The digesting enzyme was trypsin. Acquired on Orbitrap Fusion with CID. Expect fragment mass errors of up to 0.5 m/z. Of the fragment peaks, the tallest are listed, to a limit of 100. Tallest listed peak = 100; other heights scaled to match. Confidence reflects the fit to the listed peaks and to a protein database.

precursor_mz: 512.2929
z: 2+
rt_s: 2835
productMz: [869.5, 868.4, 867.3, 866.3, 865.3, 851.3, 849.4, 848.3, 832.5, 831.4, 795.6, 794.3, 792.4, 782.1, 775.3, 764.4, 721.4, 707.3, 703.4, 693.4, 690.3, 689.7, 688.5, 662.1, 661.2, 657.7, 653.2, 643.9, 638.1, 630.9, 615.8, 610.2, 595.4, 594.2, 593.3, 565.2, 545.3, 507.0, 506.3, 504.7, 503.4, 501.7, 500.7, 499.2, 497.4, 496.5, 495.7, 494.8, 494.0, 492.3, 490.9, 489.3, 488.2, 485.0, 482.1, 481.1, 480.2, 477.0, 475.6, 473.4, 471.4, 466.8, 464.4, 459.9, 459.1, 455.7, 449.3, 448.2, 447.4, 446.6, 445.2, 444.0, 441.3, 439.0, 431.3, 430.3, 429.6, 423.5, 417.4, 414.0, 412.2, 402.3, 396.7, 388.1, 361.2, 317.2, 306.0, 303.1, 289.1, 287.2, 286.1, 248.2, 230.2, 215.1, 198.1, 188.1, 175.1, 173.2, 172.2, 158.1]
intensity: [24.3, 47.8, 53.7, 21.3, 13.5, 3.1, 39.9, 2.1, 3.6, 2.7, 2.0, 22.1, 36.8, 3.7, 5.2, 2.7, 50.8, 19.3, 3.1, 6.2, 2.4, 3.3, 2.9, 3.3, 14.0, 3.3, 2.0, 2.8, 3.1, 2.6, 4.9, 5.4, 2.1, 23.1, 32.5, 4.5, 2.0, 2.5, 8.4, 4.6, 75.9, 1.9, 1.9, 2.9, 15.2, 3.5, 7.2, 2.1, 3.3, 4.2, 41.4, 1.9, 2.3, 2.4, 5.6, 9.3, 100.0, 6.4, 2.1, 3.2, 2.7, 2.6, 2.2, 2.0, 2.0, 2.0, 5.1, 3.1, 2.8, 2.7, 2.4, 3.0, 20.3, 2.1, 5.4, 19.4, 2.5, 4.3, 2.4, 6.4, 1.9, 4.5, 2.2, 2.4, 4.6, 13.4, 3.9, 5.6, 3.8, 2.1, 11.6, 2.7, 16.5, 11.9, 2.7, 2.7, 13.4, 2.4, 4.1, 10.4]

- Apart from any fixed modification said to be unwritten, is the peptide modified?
  Yes, namely a TMT 6/10/11-plex tag on the N-terminus.

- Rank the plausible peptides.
  (+229.16)-SLYQAGR
Estimated confidence: 99%
Alternative assignments: none in contention

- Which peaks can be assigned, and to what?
  158.1 = y1-NH3+, 175.1 = y1+, 215.1 = y2-NH3+, 286.1 = y3-NH3+, 303.1 = y3+, 317.2 = b1+, 402.3 = a2+, 412.2 = b2-H2O+, 430.3 = b2+, 503.4 = prec-H2O++, 593.3 = b3+, 594.2 = y5+, 595.4 = y5+ isotope, 690.3 = y6-NH3+, 703.4 = b4-H2O+, 707.3 = y6+, 721.4 = b4+, 792.4 = b5+, 831.4 = b6-H2O+, 849.4 = b6+

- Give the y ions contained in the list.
  y1, y3, y5 and y6.

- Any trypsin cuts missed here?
  None were missed.

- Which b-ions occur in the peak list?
  b1, b2, b3, b4, b5 and b6.